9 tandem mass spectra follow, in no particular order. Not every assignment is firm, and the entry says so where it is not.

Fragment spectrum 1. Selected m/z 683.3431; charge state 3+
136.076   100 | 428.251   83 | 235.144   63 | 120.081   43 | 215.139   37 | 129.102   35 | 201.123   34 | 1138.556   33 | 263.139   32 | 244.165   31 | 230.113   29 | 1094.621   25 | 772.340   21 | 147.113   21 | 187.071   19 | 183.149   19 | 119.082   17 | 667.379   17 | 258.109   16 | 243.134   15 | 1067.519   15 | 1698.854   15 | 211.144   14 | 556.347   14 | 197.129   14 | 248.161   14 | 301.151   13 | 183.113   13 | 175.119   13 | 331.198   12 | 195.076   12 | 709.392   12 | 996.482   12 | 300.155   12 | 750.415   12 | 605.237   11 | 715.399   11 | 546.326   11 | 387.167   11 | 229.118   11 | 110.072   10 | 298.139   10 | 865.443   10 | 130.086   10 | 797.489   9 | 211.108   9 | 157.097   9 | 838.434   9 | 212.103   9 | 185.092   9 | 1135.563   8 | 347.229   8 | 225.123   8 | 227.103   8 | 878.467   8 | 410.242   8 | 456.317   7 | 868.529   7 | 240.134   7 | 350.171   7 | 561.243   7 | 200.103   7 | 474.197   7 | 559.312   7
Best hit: VYSPAW[Dioxidation]M[Oxidation]APEALQKPPSK
P(correct): 80%
Other possibilities: something else (20%)
Measured neutral mass: 2047.007 Da
Fragment matches: 147.11 = y1, 331.20 = y3, 428.25 = y4, 556.35 = y5, 797.49 = y7, 868.53 = y8, 1094.62 = y10, 1698.85 = y15, 263.14 = b2, 350.17 = b3, 129.10 = y1-H2O, 130.09 = y1-NH3, 157.10 = y3-H2O^2, 410.24 = y4-H2O, 667.38 = y6-NH3, 235.14 = a2, 298.14 = internal-APE, 387.17 = internal-PAW[Dioxidation], 474.20 = internal-SPAW[Dioxidation], 605.24 = internal-PAW[Dioxidation]M[Oxidation]A, 136.08 = imm. Y

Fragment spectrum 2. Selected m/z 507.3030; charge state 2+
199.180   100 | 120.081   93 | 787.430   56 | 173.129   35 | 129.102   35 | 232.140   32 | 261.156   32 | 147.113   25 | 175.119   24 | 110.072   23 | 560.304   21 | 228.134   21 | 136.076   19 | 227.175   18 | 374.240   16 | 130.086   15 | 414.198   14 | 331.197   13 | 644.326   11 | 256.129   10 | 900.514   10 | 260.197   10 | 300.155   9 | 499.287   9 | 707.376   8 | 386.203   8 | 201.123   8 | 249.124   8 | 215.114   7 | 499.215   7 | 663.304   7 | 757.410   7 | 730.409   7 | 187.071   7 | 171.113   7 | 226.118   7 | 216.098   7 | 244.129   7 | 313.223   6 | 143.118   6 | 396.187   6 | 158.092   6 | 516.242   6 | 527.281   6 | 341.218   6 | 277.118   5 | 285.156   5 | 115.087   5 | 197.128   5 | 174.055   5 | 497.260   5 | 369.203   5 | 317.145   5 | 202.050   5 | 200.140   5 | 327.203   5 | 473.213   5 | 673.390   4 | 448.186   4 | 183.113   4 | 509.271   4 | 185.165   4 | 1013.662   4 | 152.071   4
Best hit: LLGGIGEINK
P(correct): 99%
Calculated mass: 1012.5917 Da; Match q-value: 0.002; Measured neutral mass: 1012.591 Da; Specificity: one end was not made by the enzyme
Fragment matches: 147.11 = y1, 261.16 = y2, 374.24 = y3, 560.30 = y5, 673.39 = y6, 730.41 = y7, 787.43 = y8, 900.51 = y9, 227.18 = b2, 341.22 = b4, 129.10 = y1-H2O, 130.09 = y1-NH3, 244.13 = y2-NH3, 199.18 = a2, 313.22 = a4, 228.13 = internal-LGG, 285.16 = internal-GGIG, 300.16 = internal-IGE, 414.20 = internal-GEIN

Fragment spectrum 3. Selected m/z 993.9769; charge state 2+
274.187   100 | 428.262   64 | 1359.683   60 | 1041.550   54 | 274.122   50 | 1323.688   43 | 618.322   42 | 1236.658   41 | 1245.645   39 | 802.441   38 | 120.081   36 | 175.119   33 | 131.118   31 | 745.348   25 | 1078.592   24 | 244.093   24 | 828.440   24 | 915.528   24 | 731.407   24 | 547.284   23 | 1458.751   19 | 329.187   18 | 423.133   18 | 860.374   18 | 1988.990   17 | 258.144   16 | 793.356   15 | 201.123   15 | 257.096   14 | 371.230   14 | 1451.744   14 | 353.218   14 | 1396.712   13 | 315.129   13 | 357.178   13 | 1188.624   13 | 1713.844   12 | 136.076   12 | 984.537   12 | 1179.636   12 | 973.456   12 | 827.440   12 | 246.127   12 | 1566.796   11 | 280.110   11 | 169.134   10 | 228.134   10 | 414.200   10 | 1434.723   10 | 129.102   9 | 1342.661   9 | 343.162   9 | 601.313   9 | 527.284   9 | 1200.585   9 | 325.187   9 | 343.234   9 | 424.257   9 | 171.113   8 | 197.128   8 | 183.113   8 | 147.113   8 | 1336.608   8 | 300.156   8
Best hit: LC[Carbamidomethyl]FDQSGTYLAIAGTDVR
P(correct): 90%
Calculated mass: 1985.9517 Da; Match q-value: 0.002; Measured neutral mass: 1985.939 Da; Specificity: one end was not made by the enzyme
Fragment matches: 175.12 = y1, 274.19 = y2, 547.28 = y5, 618.32 = y6, 731.41 = y7, 802.44 = y8, 915.53 = y9, 1078.59 = y10, 1179.64 = y11, 1236.66 = y12, 1323.69 = y13, 1451.74 = y14, 1713.84 = y16, 274.12 = b2, 1434.72 = y14-NH3, 246.13 = a2, 244.09 = internal-DQ, 423.13 = internal-C[Carbamidomethyl]FD, 120.08 = imm. F, 136.08 = imm. Y

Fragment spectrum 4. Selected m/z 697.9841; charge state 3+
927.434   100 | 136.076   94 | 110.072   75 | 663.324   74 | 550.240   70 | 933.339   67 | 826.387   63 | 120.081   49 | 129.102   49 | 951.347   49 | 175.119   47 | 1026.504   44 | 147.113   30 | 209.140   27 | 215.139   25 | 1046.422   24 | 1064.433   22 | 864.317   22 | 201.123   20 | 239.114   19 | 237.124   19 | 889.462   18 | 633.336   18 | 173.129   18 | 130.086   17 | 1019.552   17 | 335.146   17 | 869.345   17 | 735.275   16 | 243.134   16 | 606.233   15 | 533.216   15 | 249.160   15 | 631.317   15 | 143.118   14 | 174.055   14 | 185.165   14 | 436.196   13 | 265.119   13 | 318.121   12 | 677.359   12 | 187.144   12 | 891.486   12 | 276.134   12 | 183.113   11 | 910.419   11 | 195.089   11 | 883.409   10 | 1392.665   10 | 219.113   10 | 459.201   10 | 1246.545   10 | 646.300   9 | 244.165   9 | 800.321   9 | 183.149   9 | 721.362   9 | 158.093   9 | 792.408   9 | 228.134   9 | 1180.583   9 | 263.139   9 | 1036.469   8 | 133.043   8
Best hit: THGYM[Oxidation]EESIVTYLNTC[Carbamidomethyl]R picked at isotope +2
P(correct): 99%
Calculated mass: 2088.9245 Da; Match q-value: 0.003; Measured neutral mass: 2090.930 Da (M+2 peak)
Fragment matches: 175.12 = y1, 335.15 = y2, 436.20 = y3, 550.24 = y4, 663.32 = y5, 826.39 = y6, 927.43 = y7, 1026.50 = y8, 239.11 = b2, 459.20 = b4, 606.23 = b5, 735.28 = b6, 864.32 = b7, 951.35 = b8, 1064.43 = b9, 158.09 = y1-NH3, 318.12 = y2-NH3, 533.22 = y4-NH3, 646.30 = y5-NH3, 800.32 = b7-CH4SO, 933.34 = b8-H2O, 1046.42 = b9-H2O, 1246.55 = b11-H2O, 173.13 = internal-SI-CO, 183.11 = internal-SI-H2O, 195.09 = internal-HG, 201.12 = internal-SI, 228.13 = internal-LN, 237.12 = internal-TY-CO, 265.12 = internal-TY, 110.07 = imm. H, 133.04 = imm. C(cam), 136.08 = imm. Y

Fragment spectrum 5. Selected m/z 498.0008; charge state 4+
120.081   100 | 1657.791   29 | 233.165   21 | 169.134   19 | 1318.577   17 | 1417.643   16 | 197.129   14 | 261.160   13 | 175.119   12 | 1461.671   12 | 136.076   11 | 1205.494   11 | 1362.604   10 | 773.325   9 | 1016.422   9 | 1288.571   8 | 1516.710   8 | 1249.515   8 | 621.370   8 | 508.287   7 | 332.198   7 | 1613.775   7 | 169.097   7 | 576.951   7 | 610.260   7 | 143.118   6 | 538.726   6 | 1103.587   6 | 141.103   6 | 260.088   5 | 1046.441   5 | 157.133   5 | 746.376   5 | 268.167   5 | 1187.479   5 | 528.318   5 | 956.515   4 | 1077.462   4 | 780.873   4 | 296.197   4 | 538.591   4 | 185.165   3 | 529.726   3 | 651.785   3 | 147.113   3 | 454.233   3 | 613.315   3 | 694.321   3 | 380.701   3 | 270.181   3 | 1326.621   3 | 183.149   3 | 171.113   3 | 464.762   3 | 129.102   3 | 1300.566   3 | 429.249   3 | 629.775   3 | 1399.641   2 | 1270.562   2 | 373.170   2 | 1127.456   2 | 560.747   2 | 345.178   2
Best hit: FLAPVVIEVPIYTSSC[Carbamidomethyl]R and a calcium ion in place of two protons (+37.947 Da), position not fixed by the fragments
P(correct): 90%
Measured neutral mass: 1987.974 Da
Fragment matches: 175.12 = y1, 610.26 = y5, 773.33 = y6, 1249.52 = y10, 1362.60 = y11, 1461.67 = y12, 780.87 = y13^2, 1657.79 = y14, 261.16 = b2, 332.20 = b3, 429.25 = b4, 528.32 = b5, 1103.59 = b10, 233.17 = a2, 141.10 = internal-AP-CO, 169.10 = internal-AP, 169.13 = internal-PV-CO, 197.13 = internal-PV, 268.17 = internal-APV, 296.20 = internal-PVV, 120.08 = imm. F, 136.08 = imm. Y

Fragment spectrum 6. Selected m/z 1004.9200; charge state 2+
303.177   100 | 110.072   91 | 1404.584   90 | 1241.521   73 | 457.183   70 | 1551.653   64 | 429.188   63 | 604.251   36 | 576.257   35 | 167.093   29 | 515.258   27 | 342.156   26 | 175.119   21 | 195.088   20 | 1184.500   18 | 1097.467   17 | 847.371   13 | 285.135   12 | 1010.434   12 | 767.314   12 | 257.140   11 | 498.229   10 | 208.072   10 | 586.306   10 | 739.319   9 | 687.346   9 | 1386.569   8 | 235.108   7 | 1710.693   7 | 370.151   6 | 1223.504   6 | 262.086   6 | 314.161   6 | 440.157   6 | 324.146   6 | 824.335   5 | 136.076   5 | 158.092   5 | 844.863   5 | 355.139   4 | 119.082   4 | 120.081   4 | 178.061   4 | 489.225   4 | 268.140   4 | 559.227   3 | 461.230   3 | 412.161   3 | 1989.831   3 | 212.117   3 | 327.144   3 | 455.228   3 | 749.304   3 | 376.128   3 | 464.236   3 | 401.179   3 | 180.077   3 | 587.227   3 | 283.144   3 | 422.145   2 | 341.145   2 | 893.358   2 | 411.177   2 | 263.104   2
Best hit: DFGHFYGSSYC[Carbamidomethyl]TAPDGAR picked at isotope +1
P(correct): 99%
Calculated mass: 2006.8217 Da; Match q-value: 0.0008; Measured neutral mass: 2007.825 Da (M+1 peak)
Fragment matches: 175.12 = y1, 303.18 = y3, 515.26 = y5, 687.35 = y7, 847.37 = y8, 1010.43 = y9, 1097.47 = y10, 1184.50 = y11, 1241.52 = y12, 1404.58 = y13, 1551.65 = y14, 844.86 = y15^2, 263.10 = b2, 457.18 = b4, 604.25 = b5, 767.31 = b6, 824.34 = b7, 158.09 = y1-NH3, 401.18 = y4-NH3, 498.23 = y5-NH3, 1223.50 = y12-H2O, 1386.57 = y13-H2O, 749.30 = b6-H2O, 893.36 = b8-H2O, 235.11 = a2, 429.19 = a4, 576.26 = a5, 739.32 = a6, 167.09 = internal-GH-CO, 195.09 = internal-GH, 257.14 = internal-HF-CO, 262.09 = internal-C[Carbamidomethyl]T, 285.14 = internal-HF, 341.15 = internal-APDG, 342.16 = internal-FGH, 489.23 = internal-FGHF, 110.07 = imm. H, 120.08 = imm. F, 136.08 = imm. Y

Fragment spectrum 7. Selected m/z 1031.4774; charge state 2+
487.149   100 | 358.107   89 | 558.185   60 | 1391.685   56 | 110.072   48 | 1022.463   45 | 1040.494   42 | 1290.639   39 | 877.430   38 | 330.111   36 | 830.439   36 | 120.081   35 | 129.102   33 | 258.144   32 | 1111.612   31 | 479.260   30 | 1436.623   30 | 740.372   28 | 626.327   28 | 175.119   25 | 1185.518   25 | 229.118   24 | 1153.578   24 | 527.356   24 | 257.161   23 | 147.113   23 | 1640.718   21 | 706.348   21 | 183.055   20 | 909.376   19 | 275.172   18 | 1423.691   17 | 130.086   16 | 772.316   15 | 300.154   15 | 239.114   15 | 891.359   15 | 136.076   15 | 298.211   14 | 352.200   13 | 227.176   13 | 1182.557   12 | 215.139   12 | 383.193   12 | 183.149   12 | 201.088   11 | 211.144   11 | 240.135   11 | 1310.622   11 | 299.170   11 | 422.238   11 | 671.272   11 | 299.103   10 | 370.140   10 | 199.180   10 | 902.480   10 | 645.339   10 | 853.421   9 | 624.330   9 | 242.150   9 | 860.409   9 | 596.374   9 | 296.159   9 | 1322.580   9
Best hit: C[Pyro-carbamidomethyl]DVEAITHLYHNFGFQK
P(correct): 70%
Other possibilities: something else (30%)
Measured neutral mass: 2060.940 Da
Fragment matches: 147.11 = y1, 275.17 = y2, 422.24 = y3, 479.26 = y4, 626.33 = y5, 740.37 = y6, 877.43 = y7, 1040.49 = y8, 1153.58 = y9, 1290.64 = y10, 1391.69 = y11, 358.11 = b3, 487.15 = b4, 558.19 = b5, 671.27 = b6, 772.32 = b7, 909.38 = b8, 1022.46 = b9, 1185.52 = b10, 1322.58 = b11, 1436.62 = b12, 1640.72 = b14, 129.10 = y1-H2O, 130.09 = y1-NH3, 257.16 = y2-H2O, 258.14 = y2-NH3, 860.41 = y7-NH3, 891.36 = b8-H2O, 330.11 = a3, 201.09 = internal-EA, 215.14 = internal-IT, 229.12 = internal-VE, 239.11 = internal-TH, 300.15 = internal-VEA, 352.20 = internal-ITH, 110.07 = imm. H, 120.08 = imm. F, 136.08 = imm. Y

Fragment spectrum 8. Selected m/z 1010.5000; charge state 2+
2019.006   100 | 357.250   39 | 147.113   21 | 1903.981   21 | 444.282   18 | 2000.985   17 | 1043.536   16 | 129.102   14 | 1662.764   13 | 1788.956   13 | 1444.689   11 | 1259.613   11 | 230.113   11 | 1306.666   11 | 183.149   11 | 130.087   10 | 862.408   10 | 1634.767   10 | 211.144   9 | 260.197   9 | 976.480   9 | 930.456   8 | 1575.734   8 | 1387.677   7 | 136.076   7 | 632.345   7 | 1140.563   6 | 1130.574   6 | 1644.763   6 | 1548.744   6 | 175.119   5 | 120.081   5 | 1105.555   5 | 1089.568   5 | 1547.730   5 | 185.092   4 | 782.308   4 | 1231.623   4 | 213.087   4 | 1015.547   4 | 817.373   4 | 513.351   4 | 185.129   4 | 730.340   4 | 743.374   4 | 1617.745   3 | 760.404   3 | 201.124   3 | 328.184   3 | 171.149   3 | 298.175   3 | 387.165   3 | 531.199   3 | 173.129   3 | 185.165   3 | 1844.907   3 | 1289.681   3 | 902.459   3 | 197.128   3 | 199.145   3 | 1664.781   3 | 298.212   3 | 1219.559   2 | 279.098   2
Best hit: DDRETLSLLSEQGMSPLK picked at isotope +1
P(correct): 90%
Calculated mass: 2017.9990 Da; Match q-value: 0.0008; From protein: Ras-related C3 botulinum toxin substrate 1 (LOC118269867, A0A2H1VTX6); Residues: 124-141; Species: Spodoptera frugiperda; Measured neutral mass: 2018.985 Da (M+1 peak)
Fragment matches: 147.11 = y1, 260.20 = y2, 357.25 = y3, 444.28 = y4, 632.35 = y6, 760.40 = y7, 976.48 = y9, 1089.57 = y10, 1289.68 = y12, 1788.96 = y16, 1903.98 = y17, 387.17 = b3, 730.34 = b6, 817.37 = b7, 930.46 = b8, 1043.54 = b9, 1130.57 = b10, 1259.61 = b11, 1387.68 = b12, 1444.69 = b13, 1575.73 = b14, 1662.76 = b15, 129.10 = y1-H2O, 130.09 = y1-NH3, 743.37 = y7-NH3, 1644.76 = b15-H2O, 902.46 = a8, 1015.55 = a9, 1231.62 = a11, 1547.73 = a14, 1634.77 = a15, 2019.01 = precursor, 173.13 = internal-LS-CO, 183.15 = internal-PL-CO, 185.09 = internal-SP, 201.12 = internal-LS, 211.14 = internal-PL, 298.18 = internal-SPL, 1548.74 = a14 isotope

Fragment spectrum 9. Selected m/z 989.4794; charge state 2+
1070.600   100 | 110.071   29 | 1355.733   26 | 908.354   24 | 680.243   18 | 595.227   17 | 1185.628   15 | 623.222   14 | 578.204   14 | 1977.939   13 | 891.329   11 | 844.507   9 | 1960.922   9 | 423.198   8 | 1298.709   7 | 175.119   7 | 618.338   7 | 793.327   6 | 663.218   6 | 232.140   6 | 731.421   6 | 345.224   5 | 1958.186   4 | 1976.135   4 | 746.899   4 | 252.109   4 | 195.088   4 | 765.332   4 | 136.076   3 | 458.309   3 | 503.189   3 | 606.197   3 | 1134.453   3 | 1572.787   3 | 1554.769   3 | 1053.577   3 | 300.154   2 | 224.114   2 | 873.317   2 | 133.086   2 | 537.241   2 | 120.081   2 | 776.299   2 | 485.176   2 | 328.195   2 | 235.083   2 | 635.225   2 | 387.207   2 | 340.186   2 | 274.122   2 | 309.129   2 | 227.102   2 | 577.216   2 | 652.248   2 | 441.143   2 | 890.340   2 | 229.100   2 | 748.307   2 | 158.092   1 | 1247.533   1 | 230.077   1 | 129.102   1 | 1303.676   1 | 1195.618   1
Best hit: C[Pyro-carbamidomethyl]IDNHGLDPELLC[Carbamidomethyl]ILGR
P(correct): 70%
Other possibilities: something else (30%)
Measured neutral mass: 1976.944 Da
Fragment matches: 175.12 = y1, 232.14 = y2, 345.22 = y3, 458.31 = y4, 618.34 = y5, 731.42 = y6, 844.51 = y7, 1070.60 = y9, 1185.63 = y10, 1298.71 = y11, 1355.73 = y12, 746.90 = y13^2, 623.22 = b5, 680.24 = b6, 793.33 = b7, 908.35 = b8, 1134.45 = b10, 1247.53 = b11, 158.09 = y1-NH3, 328.20 = y3-NH3, 1053.58 = y9-NH3, 606.20 = b5-NH3, 663.22 = b6-NH3, 776.30 = b7-NH3, 890.34 = b8-H2O, 891.33 = b8-NH3, 229.10 = a2, 595.23 = a5, 652.25 = a6, 765.33 = a7, 1977.94 = precursor, 195.09 = internal-HG, 224.11 = internal-NH-CO, 227.10 = internal-PE, 230.08 = internal-DN, 252.11 = internal-NH, 274.12 = internal-LC[Carbamidomethyl], 309.13 = internal-NHG, 340.19 = internal-PEL, 387.21 = internal-LLC[Carbamidomethyl], 423.20 = internal-HGLD, 110.07 = imm. H

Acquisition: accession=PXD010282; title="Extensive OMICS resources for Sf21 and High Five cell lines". Species listed for the study: Spodoptera frugiperda and Trichoplusia ni. Digestion enzyme: trypsin. Charge deconvolution was applied to those fragments whose charge was readable.